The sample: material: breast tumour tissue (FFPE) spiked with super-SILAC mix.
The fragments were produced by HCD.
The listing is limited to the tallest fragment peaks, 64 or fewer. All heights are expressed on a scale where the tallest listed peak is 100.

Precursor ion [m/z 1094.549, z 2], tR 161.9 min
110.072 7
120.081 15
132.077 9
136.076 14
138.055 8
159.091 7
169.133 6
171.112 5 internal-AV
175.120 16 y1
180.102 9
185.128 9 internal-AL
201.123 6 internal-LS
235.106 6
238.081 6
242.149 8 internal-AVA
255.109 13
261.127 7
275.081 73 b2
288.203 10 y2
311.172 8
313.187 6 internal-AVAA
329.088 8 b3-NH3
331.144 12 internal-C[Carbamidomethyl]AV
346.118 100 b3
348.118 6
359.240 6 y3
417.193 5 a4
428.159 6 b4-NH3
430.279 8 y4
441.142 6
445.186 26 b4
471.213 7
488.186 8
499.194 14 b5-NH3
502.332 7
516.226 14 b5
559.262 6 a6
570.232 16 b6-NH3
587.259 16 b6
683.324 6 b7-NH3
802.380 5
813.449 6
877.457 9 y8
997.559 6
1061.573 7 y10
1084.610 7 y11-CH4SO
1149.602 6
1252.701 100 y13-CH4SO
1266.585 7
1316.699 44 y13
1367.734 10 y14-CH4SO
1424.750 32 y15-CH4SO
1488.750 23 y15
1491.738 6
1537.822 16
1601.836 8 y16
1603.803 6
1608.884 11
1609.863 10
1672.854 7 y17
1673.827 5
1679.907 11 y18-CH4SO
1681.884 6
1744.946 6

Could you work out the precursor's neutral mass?
Take the m/z, subtract 1.00728, multiply what remains by 2, and you get 2187.083 Da.

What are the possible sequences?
{"NC[Carbamidomethyl]AVAALGDPASALSNM[Oxidation]VAALR": 0.99}

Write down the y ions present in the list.
y1, y2, y3, y4, y8, y10, y13, y15, y16 and y17.

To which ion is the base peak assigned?
m/z 346.118 corresponds to b3, i.e. the first 3 residues (NCA), charge 1+.

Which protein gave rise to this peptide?
Fatty acid synthase (FASN, P49327), residues 1316 to 1337.

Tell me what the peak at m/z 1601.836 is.
The ion y16 accounts for m/z 1601.836: the last 16 residues (LGDPASALSNMVAALR), charge 1+.